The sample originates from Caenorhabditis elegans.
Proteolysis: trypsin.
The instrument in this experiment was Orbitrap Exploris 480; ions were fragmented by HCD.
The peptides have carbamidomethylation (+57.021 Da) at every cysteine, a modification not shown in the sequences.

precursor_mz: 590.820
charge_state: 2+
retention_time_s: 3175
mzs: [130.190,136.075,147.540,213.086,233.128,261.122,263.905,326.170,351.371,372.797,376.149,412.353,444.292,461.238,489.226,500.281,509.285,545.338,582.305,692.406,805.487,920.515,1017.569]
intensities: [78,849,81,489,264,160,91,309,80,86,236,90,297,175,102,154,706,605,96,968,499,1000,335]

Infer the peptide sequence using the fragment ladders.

The precursor, m/z 590.820 with charge state 2+, has neutral mass 1179.625 Da.

y series, reading in from the C-terminus, initial value water plus a proton (19.018):
y? 444.292: +425.274 = a stretch that the mass alone does not identify
y? 545.338: +101.046 = T
y? 692.406: +147.068 = F
y? 805.487: +113.081 = L/I
y? 920.515: +115.028 = D
y? 1017.569: +97.054 = P
Step from the final y ion to the whole peptide (MH+): 163.06 = Y

b ladder, starting at 1.007 for a proton, read from the N-terminus:
b2 261.122: +260.115 = maybe L/I + M(+15.99), or P + Y; order not shown
b3 376.149: +115.027 = D

Sequence with mass gaps: YPDLFT[gap 425.274]. Read L as L or I.

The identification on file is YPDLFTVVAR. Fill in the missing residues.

425.274 Da is VVAR, whose residues add up to 425.275.
Its calculated mass is 1179.629 Da, and the precursor gives 1179.625.

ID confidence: 0.99
Annotated peaks:
444.292 → y4
545.338 → y5
692.406 → y6
805.487 → y7
920.515 → y8
1017.569 → y9
509.285 → y9^2+
261.122 → b2
376.149 → b3
500.281 → y9-H2O^2+
233.128 → a2
582.305 → p-NH3^2+
213.086 → internal PD
326.170 → internal PDL
136.075 → imm. Y